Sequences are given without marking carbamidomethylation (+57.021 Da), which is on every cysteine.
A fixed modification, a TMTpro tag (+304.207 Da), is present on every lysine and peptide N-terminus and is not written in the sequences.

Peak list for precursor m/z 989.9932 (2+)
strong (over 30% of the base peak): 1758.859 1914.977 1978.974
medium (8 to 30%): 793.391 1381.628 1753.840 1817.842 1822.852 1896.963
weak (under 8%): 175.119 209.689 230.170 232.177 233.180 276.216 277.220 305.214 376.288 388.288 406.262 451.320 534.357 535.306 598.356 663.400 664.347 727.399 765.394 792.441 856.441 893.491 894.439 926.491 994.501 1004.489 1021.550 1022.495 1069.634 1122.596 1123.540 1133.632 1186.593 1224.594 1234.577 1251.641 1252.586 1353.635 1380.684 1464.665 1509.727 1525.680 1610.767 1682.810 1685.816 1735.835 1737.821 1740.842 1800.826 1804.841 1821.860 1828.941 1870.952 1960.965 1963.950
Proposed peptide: TEEETQTEEM[Oxidation]K
Confidence: 0.99
Molecular formula: C69[13C]14H137N15[15N]4O33S
Precursor error: +1.0 ppm
Explained intensity: 39%
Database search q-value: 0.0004
From protein: A-kinase anchor protein 12 isoform X1 (AKAP12, A0A9F3QTQ0)
Protein positions: 139-149
Peak annotations: 451.32 y1, 598.36 y2, 727.40 y3, 856.44 y4, 1186.59 y7, 406.26 b1, 535.31 b2, 664.35 b3, 793.39 b4, 894.44 b5, 1022.50 b6, 1123.54 b7, 1252.59 b8, 1381.63 b9, 534.36 y2-CH4SO, 663.40 y3-CH4SO, 792.44 y4-CH4SO, 893.49 y5-CH4SO, 1021.55 y6-CH4SO, 1122.60 y7-CH4SO, 1251.64 y8-CH4SO, 1380.68 y9-CH4SO, 1509.73 y10-CH4SO, 1004.49 b6-H2O, 1234.58 b8-H2O, 1464.67 b10-CH4SO, 765.39 a4, 994.50 a6, 1224.59 a8, 1353.64 a9, 1978.97 prec, 305.21 tag ion

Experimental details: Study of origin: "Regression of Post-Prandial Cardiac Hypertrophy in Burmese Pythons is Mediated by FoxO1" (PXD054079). The sample analysed here came from Python bivittatus. Conditions of this sample: material: heart ventricle tissue; mixed: pooled feeding timepoints (TMT multiplex). The enzyme used for digestion was trypsin. These spectra were measured on Q Exactive HF-X. The software merged each recognised isotope cluster into one peak at charge 1.